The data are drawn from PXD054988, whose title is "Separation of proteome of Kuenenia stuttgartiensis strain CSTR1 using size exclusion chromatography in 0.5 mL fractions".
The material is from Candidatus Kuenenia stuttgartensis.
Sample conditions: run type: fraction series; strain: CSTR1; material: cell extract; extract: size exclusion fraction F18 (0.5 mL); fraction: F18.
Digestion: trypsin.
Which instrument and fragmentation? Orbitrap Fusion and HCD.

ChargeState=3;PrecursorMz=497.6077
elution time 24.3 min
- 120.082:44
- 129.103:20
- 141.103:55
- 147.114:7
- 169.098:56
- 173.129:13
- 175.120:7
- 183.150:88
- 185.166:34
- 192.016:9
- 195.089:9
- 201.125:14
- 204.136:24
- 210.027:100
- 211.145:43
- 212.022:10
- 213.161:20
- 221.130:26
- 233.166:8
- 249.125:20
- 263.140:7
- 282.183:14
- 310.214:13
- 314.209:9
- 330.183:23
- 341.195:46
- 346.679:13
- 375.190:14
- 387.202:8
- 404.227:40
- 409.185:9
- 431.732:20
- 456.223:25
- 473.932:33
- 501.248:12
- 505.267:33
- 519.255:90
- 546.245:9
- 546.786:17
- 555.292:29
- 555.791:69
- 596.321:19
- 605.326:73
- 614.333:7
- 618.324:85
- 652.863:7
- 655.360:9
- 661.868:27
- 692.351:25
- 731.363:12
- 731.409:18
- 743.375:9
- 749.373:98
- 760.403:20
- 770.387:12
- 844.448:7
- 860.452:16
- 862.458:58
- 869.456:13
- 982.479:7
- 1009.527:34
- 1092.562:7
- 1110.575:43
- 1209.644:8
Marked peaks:
y(1) +K 147.114
y(2) +G 204.136
y(3) +H 341.195
y(4) +D 456.223
y(5) +V 555.292
y(6) +H 692.351
y(6) 2+ 346.679
y(7) +G 749.373
y(7) 2+ 375.190
y(8) +L 862.458
y(8) 2+ 431.732
y(9) +F 1009.527
y(9) 2+ 505.267
y(10) +T 1110.575
y(10) 2+ 555.791
y(11) +V 1209.644
y(11) 2+ 605.326
y(12) 2+ +I 661.868
y(13) 3+ +P 473.932
b(2) +AP 169.098
b(3) +I 282.183
y(1)-H2O 129.103
y(7)-H2O 731.363
y(8)-H2O 844.448
y(10)-H2O 1092.562
y(10)-H2O 2+ 546.786
y(11)-H2O 2+ 596.321
y(12)-H2O 2+ 652.863
a(2) 141.103
int(VT-CO) 173.129
int(PI-CO) 183.150
int(IV-CO) 185.166
int(GH) 195.089
int(VT) 201.125
int(PI) 211.145
int(IV) 213.161
int(TF-CO) 221.130
int(TF) 249.125
int(PIV) 310.214
int(IVT) 314.209
int(GHVD) 409.185
imm(F) 120.082
Match: APIVTFLGHVDHGK (confidence 99%)
Monoisotopic mass: 1489.8041 Da
Precursor error: -1.9 ppm
Share of listed intensity explained: 70%
Bond coverage: 13 of 13
Residues the ladder does not order: none